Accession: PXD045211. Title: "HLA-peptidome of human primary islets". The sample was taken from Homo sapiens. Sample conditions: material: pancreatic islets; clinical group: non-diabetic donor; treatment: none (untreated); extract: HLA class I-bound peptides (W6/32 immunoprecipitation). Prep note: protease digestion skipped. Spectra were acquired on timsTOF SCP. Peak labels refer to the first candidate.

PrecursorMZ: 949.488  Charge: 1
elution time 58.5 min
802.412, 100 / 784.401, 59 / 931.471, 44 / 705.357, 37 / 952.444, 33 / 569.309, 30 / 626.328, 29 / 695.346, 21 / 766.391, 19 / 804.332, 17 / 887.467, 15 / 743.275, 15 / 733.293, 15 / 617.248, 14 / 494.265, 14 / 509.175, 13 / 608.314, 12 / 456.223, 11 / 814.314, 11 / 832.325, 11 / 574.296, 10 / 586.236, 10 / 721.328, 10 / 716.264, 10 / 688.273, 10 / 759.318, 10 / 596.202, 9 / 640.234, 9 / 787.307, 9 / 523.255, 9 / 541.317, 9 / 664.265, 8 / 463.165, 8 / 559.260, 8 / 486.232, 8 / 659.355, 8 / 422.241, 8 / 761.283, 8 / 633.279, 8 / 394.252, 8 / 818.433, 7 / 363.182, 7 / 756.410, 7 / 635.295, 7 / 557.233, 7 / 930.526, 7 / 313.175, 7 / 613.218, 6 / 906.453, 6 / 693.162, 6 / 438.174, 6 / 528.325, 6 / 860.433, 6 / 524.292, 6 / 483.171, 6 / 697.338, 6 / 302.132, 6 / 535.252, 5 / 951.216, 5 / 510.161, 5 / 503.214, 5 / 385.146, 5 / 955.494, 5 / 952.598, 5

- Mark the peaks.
  m/z 494.265: y(5)
m/z 608.314: y(6)
m/z 705.357: y(7)
m/z 802.412: y(8)
m/z 456.223: b(4)
m/z 569.309: b(5)
m/z 626.328: b(6)
m/z 784.401: b(8)
m/z 695.346: b(7)-H2O
m/z 766.391: b(8)-H2O
m/z 541.317: a(5)
m/z 756.410: a(8)
m/z 931.471: prec-H2O
m/z 422.241: internal PPNL

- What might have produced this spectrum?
  FPPNLGSAF
Reliability: almost certain, 99%